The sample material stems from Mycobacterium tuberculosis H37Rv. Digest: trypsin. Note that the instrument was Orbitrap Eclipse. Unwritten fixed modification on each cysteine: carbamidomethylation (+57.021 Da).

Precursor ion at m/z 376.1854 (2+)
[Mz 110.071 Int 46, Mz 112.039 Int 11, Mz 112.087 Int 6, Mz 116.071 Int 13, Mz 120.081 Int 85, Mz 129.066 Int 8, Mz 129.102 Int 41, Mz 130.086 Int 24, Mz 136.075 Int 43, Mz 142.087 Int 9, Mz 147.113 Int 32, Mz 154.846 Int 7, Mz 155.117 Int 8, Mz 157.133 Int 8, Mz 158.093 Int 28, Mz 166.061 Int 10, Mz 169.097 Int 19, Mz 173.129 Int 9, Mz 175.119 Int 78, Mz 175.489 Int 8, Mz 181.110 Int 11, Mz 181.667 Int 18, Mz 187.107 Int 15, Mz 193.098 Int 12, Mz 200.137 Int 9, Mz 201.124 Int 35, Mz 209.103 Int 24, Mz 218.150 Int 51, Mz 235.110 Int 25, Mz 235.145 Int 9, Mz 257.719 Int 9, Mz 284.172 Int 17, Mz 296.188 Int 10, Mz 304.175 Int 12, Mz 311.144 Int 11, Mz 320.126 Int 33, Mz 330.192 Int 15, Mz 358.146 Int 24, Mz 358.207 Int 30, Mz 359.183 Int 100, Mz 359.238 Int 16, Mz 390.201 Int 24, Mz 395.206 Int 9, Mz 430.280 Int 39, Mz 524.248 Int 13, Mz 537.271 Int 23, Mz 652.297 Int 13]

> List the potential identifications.
VDFGDAK
Confidence: 0.98

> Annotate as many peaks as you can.
120.081	immonium F
129.102	y1-H2O+
130.086	y1-NH3+
147.113	y1+
187.107	a2+
201.124	y2-NH3+
218.150	y2+
320.126	int. DFG
390.201	y4+
537.271	y5+
652.297	y6+

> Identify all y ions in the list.
y1, y2, y4, y5 and y6.

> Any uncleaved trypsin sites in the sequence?
The peptide contains none.

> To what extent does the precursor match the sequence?
The theoretical value, m/z 376.1847, yields a relative error of +1.9 ppm.